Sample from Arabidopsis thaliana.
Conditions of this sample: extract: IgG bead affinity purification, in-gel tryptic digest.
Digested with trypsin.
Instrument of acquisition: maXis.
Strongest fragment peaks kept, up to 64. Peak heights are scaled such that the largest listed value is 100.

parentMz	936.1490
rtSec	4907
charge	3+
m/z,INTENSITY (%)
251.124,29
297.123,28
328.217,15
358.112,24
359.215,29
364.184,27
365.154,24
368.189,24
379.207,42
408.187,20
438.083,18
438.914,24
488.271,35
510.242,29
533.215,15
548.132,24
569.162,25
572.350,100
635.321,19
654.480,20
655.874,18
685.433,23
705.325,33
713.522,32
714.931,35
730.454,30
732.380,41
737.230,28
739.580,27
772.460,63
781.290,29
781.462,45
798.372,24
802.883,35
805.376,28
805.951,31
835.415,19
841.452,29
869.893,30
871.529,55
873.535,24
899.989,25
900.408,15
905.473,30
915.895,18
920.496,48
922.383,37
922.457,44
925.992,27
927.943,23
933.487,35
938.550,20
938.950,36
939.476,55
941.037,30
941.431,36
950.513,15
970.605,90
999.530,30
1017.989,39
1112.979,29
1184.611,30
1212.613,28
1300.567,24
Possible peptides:
#1 YSIKDDLLDETDVDDVVVSLVNLAR	good, 90%
Modified residues: none
Chemical formula: C122H200N30O45
Mass error: -1.1 ppm
Bond coverage: 7 of 24
Source protein: Sister-chromatid cohesion protein 3 (SCC3, O82265)
Residues: 114-138
Species: Arabidopsis thaliana
Measured neutral mass: 2805.425 Da
Stretches of unproven order: Y1-I3, K4-L7, L8-V16, V21-R25
Peak identities:
b3	364.184
y5	572.350
y6	685.433
y7	772.460
b7	835.415
y8	871.529
y9	970.605
b18++	1017.989